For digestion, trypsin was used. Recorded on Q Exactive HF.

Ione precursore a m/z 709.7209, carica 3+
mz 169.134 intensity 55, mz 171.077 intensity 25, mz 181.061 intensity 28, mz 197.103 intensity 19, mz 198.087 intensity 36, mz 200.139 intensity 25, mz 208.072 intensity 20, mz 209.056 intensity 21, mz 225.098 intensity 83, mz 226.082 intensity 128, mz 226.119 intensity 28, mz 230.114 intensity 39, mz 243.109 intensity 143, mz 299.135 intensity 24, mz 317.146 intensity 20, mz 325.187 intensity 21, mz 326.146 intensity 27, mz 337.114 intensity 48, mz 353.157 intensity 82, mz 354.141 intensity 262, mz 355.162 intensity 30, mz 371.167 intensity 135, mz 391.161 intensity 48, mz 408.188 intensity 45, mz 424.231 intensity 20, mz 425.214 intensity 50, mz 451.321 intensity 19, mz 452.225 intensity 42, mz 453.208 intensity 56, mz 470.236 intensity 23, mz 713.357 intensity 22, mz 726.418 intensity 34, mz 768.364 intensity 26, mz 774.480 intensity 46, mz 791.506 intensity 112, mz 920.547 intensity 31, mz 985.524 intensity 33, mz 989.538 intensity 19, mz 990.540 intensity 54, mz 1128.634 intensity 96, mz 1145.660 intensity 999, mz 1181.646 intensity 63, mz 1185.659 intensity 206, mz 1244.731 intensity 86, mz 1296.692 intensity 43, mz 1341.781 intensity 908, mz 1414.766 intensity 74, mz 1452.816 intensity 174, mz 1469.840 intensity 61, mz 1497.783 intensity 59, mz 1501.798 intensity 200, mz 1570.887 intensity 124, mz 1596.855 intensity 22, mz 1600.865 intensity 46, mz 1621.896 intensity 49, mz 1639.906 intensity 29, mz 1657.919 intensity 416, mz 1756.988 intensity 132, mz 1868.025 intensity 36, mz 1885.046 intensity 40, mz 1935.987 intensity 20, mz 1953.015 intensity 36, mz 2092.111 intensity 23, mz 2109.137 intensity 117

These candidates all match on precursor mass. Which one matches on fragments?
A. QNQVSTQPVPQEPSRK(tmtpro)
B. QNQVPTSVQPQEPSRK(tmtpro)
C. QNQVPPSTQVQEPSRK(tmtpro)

Candidate A. b and y ions with a match: 14 for A, 10 for B and 9 for C.

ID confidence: 0.99
Identified fragments:
mz,ion
451.321,y1
791.506,y4
920.547,y5
1145.660,y7
1244.731,y8
1341.781,y9
1469.840,y10
1570.887,y11
1657.919,y12
1756.988,y13
1885.046,y14
243.109,b2
371.167,b3
470.236,b4
774.480,y4-NH3
1128.634,y7-NH3
1452.816,y10-NH3
726.418,y10-H2O++
1639.906,y12-H2O
1868.025,y14-NH3
225.098,b2-H2O
226.082,b2-NH3
353.157,b3-H2O
354.141,b3-NH3
452.225,b4-H2O
453.208,b4-NH3
768.364,b7-H2O
226.119,int. QP
230.114,int. TQ
299.135,int. STQ-H2O
317.146,int. STQ
325.187,int. QPV
355.162,int. PQE